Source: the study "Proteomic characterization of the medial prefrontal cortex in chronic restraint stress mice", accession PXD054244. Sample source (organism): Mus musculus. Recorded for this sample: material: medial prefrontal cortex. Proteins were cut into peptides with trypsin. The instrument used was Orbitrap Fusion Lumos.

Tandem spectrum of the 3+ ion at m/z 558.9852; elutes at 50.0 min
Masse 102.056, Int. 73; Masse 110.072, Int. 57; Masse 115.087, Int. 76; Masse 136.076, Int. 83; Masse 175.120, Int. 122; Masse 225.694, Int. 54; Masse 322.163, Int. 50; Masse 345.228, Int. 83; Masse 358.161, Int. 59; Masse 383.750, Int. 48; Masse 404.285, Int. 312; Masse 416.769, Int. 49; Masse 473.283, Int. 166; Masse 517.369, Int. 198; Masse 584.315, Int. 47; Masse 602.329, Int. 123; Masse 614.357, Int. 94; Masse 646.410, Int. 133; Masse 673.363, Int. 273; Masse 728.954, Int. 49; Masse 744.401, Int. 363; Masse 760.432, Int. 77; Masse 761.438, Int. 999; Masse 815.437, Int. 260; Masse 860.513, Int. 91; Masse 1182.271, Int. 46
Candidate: (tmtpro)-VLEDVAAAEQGLR
Probability correct: 0.99
Modifications: a TMTpro tag on the N-terminus
Chemical formula: C66[13C]7H124N18[15N]2O24
Calculated mass: 1673.9273 Da
Explained intensity: 83%
Protein: Death-associated protein kinase 3 (Dapk3, O54784)
Position in protein: 323-335
Measured neutral mass: 1673.934 Da
Residues the ladder does not order: G11-L12
Fragment annotation:
- 175.120: y1
- 345.228: y3
- 473.283: y4
- 602.329: y5
- 673.363: y6
- 744.401: y7
- 815.437: y8
- 404.285: b1
- 517.369: b2
- 646.410: b3
- 761.438: b4
- 860.513: b5
- 584.315: y5-H2O
- 358.161: int. LED
- 102.056: imm E